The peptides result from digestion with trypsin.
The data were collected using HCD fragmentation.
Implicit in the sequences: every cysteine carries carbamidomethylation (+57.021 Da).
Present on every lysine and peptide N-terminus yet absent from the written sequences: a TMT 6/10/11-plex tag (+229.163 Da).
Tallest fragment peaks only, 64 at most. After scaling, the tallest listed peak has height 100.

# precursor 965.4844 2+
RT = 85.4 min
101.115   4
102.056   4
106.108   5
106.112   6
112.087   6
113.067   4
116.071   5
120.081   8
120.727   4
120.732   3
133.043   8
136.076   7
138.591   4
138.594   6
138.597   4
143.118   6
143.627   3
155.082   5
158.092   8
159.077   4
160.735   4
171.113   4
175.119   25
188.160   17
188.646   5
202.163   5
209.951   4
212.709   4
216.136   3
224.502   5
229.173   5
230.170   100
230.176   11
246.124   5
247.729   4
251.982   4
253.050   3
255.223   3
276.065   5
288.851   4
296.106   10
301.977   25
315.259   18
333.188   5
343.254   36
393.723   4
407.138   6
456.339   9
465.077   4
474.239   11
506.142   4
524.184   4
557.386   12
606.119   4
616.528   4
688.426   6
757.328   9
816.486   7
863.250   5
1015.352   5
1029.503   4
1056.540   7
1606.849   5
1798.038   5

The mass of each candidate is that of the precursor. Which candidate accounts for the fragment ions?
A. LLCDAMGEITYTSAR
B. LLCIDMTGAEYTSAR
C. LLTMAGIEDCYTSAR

Result: C, LLTMAGIEDCYTSAR. Count the b and y ions that match: 4 for A, 4 for B and 8 for C.

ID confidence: high
Ion assignments: 230.170: tag ion; 343.254: b(1); 175.119: y(1); 315.259: a(1); 557.386: b(3); 456.339: b(2); 757.328: y(6); 158.092: y(1)-NH3; 133.043: C(cam) immonium; 816.486: b(6); 136.076: Y immonium; 688.426: b(4); 112.087: R-NH3 immonium; 333.188: y(3); 102.056: E immonium